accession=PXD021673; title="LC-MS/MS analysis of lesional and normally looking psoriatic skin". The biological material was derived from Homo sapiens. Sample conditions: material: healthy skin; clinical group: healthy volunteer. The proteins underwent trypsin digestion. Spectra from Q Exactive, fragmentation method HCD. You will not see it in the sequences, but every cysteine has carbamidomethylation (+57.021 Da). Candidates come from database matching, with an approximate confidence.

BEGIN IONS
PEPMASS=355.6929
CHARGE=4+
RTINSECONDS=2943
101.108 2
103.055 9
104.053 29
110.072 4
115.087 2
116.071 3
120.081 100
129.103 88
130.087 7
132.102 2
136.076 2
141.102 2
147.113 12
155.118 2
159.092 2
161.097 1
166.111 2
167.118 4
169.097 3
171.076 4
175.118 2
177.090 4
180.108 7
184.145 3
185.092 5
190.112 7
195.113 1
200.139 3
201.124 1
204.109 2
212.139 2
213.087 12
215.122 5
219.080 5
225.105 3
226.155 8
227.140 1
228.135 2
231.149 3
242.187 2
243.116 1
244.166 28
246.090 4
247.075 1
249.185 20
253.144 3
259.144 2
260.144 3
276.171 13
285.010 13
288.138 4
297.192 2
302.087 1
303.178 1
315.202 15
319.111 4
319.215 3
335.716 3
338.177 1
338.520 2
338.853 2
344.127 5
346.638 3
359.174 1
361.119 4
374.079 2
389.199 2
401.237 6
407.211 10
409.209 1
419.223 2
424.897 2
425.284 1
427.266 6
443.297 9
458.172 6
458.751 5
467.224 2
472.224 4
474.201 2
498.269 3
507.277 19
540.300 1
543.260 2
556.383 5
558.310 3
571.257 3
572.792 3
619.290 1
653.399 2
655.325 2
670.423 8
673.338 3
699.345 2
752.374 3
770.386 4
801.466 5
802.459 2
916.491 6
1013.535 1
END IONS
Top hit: FKMPDMNIKAPK, 99%
Mods: none; Elemental formula: C64H106N16O16S2; Theoretical neutral mass: 1418.7414 Da; Precursor error: +0.8 ppm; Bonds covered: 11 of 11; From protein: Neuroblast differentiation-associated protein AHNAK (AHNAK, Q09666); Position in protein: 3531-3542
Assignments:
* 147.11 = y1
* 244.17 = y2
* 315.20 = y3
* 443.30 = y4
* 556.38 = y5
* 670.42 = y6
* 335.72 = y6++
* 801.47 = y7
* 401.24 = y7++
* 916.49 = y8
* 458.75 = y8++
* 1013.54 = y9
* 507.28 = y9++
* 338.52 = y9+++
* 572.79 = y10++
* 424.90 = y11+++
* 276.17 = b2
* 407.21 = b3
* 204.11 = b3++
* 619.29 = b5
* 129.10 = y1-H2O
* 130.09 = y1-NH3
* 226.16 = y2-H2O
* 227.14 = y2-NH3
* 297.19 = y3-H2O
* 425.28 = y4-H2O
* 653.40 = y6-NH3
* 498.27 = y9-H2O++
* 259.14 = b2-NH3
* 389.20 = b3-H2O
* 141.10 = int. AP-CO
* 169.10 = int. AP
* 185.09 = int. PD-CO
* 200.14 = int. KA
* 213.09 = int. PD
* 219.08 = int. DM-CO
* 228.14 = int. NI
* 242.19 = int. IK
* 246.09 = int. MN
* 247.08 = int. DM
* 260.14 = int. KM
* 344.13 = int. MPD
* 359.17 = int. MNI
* 361.12 = int. DMN
* 427.27 = int. NIKA
* 458.17 = int. PDMN
* 472.22 = int. KMPD
* 474.20 = int. DMNI
* 571.26 = int. PDMNI
* 699.35 = int. PDMNIK
* 101.11 = Imm-K
* 104.05 = Imm-M
* 120.08 = Imm-F
* 338.85 = y9+++ iso1